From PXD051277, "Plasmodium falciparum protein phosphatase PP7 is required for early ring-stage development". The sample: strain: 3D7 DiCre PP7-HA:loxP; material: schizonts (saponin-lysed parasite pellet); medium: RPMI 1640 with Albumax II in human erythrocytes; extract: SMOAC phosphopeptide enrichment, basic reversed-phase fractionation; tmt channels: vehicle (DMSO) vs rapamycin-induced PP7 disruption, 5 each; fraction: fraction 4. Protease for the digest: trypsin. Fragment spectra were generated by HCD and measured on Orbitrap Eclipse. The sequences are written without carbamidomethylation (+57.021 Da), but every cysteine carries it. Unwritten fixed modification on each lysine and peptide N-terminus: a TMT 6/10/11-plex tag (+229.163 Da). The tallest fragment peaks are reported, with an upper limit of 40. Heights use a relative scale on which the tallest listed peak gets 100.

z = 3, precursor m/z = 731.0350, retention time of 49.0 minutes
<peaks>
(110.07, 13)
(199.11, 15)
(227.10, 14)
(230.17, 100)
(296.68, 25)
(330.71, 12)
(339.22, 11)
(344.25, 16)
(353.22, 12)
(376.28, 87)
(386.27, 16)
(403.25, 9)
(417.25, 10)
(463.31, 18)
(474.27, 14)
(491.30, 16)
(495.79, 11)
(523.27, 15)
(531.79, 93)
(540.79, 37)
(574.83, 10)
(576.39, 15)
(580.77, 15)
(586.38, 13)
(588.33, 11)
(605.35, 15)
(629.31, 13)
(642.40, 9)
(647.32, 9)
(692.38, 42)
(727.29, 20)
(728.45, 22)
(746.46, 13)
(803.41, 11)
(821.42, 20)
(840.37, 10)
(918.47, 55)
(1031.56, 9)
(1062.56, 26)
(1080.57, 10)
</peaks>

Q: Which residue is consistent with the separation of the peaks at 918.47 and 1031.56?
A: The residue matching the gap of 113.09 is leucine or isoleucine (L/I), residue mass 113.08.

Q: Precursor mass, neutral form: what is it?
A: Taking the proton mass 1.00728 off the m/z and then multiplying by 3 gives 2190.083 Da.

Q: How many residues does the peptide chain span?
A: Residues: 14.

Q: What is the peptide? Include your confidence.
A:
1. RHS[Phospho]LQNDLPESNDK (prob. 0.99)

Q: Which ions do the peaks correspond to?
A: 376.28 is y1, 491.30 is y2, 605.35 is y3, 692.38 is y4, 821.42 is y5, 918.47 is y6, 1031.56 is y7, 386.27 is b1, 803.41 is b4, 580.77 is b7²⁺, 474.27 is y2-NH3, 296.68 is b3-H3PO4²⁺, 353.22 is b4-H3PO4²⁺, 417.25 is b5-H3PO4²⁺, 1062.56 is b7-H3PO4, 531.79 is b7-H3PO4²⁺, 199.11 is int PE-CO, 227.10 is int PE, 110.07 is Imm-H, 230.17 is tag ion